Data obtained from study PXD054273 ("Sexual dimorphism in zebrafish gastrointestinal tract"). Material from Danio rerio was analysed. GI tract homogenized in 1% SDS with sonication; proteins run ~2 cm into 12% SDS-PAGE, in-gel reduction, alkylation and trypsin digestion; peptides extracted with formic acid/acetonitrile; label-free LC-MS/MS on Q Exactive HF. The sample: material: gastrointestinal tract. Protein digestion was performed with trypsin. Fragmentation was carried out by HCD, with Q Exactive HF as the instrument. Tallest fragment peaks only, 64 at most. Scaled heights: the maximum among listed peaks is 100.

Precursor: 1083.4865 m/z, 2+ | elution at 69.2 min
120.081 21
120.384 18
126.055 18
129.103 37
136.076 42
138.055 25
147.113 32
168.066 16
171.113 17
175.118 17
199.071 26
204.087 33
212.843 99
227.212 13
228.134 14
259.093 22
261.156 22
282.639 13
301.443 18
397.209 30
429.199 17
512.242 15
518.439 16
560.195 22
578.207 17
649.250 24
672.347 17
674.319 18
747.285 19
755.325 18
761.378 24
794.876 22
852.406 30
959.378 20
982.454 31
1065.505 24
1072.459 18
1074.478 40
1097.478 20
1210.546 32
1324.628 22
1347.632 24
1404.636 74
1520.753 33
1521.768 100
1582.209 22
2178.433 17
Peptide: EAFDDAIGHLDNLNEDSYK (prob. 99%)
Matched intensity: 46% | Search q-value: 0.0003 | From protein: 14-3-3 protein eta (ywhah, Q7T3G2) | Protein's organism: Danio rerio | Neutral mass: 2164.958 Da
Annotated peaks:
m/z 147.113: y1
m/z 397.209: y3
m/z 512.242: y4
m/z 755.325: y6
m/z 982.454: y8
m/z 1097.478: y9
m/z 1210.546: y10
m/z 1347.632: y11
m/z 674.319: y11++
m/z 1404.636: y12
m/z 794.876: y14++
m/z 852.406: y15++
m/z 578.207: b5
m/z 649.250: b6
m/z 129.103: y1-H2O
m/z 560.195: b5-H2O
m/z 1074.478: p-H2O++
m/z 171.113: IG internal
m/z 228.134: NL internal
m/z 120.081: imm. F
m/z 136.076: imm. Y